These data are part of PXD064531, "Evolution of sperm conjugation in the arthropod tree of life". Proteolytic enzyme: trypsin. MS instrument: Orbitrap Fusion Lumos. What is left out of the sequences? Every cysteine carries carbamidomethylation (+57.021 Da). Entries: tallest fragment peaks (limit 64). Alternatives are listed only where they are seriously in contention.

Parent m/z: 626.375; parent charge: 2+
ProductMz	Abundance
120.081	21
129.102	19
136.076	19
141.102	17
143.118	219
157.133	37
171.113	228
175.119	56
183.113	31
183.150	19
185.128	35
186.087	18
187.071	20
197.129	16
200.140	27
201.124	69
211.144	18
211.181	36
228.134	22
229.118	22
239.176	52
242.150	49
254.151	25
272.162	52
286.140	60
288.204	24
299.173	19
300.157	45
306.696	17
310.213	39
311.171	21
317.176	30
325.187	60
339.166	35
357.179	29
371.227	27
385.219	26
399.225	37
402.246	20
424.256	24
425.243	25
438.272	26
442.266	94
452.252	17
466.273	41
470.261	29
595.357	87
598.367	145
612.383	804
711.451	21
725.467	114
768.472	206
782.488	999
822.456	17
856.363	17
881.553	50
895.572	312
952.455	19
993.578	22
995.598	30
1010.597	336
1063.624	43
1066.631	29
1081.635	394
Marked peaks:
a2: 143.118
b2: 171.113
y1: 175.119
internal LP-CO: 183.150
internal AN(deam): 187.071
internal IN-CO: 200.140
internal N(deam)L-CO: 201.124
internal LP: 211.144
internal IN: 228.134
internal N(deam)L: 229.118
b3: 242.150
internal VAN(deam): 286.140
y2: 288.204
internal AN(deam)L: 300.157
internal PIN: 325.187
b4-H2O: 339.166
b4: 357.179
y3-NH3: 385.219
internal VAN(deam)L: 399.225
y3: 402.246
internal LPIN: 438.272
a5: 442.266
b5-H2O: 452.252
b5: 470.261
y5-NH3: 595.357
y5: 612.383
y6: 725.467
y7: 782.488
y8: 895.572
y9-NH3: 993.578
y9: 1010.597
y10: 1081.635
Rank 1: AVAN(deam)LGLPINLR
Reliability: firm, 99%
Elemental formula: C56H98N16O16 | Theoretical neutral mass: 1250.7347 Da | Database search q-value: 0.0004 | Order not fixed by the main ion series: A1-V2, P8-I9